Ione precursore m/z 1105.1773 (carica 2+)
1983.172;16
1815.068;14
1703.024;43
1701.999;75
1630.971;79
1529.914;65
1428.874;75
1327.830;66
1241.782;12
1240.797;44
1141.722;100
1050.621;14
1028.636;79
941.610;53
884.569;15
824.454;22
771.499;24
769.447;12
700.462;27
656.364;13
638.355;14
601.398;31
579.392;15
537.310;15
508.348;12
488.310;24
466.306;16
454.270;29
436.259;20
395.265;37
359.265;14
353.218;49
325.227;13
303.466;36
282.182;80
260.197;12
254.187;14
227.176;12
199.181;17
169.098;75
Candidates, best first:
1. IIPAIATTTSVLSGLAVLEVIK	99%
Elemental formula: C102H181N23O30
Bond coverage: 18 of 21
From protein: E1 ubiquitin-activating enzyme (Uba1, Q8T0L3)
Location: 1029-1050
Observed mass: 2208.340 Da
Residues whose order the peaks leave open: P3-A4, I21-K22
Explained peaks: 169.098 -> internal PA, 199.181 -> a(2), 227.176 -> b(2), 260.197 -> y(2), 282.182 -> internal IPA, 353.218 -> internal PAIA, 359.265 -> y(3), 395.265 -> b(4), 454.270 -> internal PAIAT, 488.310 -> y(4), 508.348 -> b(5), 579.392 -> b(6), 601.398 -> y(5), 700.462 -> y(6), 771.499 -> y(7), 884.569 -> y(8), 941.610 -> y(9), 1028.636 -> y(10), 1050.621 -> b(11)-18, 1141.722 -> y(11), 1240.797 -> y(12), 1327.830 -> y(13), 1428.874 -> y(14), 1529.914 -> y(15), 1630.971 -> y(16), 1701.999 -> y(17), 1815.068 -> y(18), 1983.172 -> y(20)

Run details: The sample originates from Drosophila melanogaster. The study examines how synthetic foldamers that mimic double-stranded DNA affect the chromatin-bound proteome, with a focus on interference with the origin recognition complex. Drosophila cells were grown with 10 µM foldamer or without foldamer for 48 h, then separated into subcellular fractions for proteomic comparison. Recorded for this sample: material: cultured cells; medium: Schneider's Drosophila medium; time: 48 h. enzyme=trypsin. Fragmentation was carried out by HCD, with Q Exactive HF as the instrument.